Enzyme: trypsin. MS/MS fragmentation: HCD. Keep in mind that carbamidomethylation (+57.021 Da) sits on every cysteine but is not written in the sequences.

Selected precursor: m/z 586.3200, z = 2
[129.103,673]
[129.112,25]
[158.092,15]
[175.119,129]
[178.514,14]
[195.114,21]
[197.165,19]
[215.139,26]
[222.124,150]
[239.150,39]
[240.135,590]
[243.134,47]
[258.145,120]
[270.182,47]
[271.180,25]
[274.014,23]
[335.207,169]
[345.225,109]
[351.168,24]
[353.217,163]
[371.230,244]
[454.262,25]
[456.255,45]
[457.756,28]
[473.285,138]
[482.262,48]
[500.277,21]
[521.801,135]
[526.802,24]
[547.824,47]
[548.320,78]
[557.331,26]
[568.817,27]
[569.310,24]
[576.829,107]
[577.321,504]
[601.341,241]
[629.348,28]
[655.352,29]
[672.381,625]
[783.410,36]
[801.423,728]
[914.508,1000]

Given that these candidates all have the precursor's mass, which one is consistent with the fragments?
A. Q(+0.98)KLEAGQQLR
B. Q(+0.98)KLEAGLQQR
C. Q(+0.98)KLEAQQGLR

Final answer: C, Q(+0.98)KLEAQQGLR.

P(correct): 0.90
Annotation: [(914.508, "y8+"), (801.423, "y7+"), (672.381, "y6+"), (240.135, "b2-H2O+"), (577.321, "precursor-H2O++"), (371.230, "b3+"), (601.341, "y5+"), (353.217, "b3-H2O+"), (473.285, "y4+"), (521.801, "y9++"), (175.119, "y1+"), (258.145, "b2+"), (345.225, "y3+"), (482.262, "b4-H2O+"), (243.134, "LE internal"), (456.255, "y4-NH3+"), (783.410, "y7-H2O+"), (655.352, "y6-NH3+"), (457.756, "y8++"), (215.139, "LE-CO internal"), (271.180, "y2-NH3+"), (129.112, "R immonium"), (500.277, "b4+"), (158.092, "y1-NH3+")]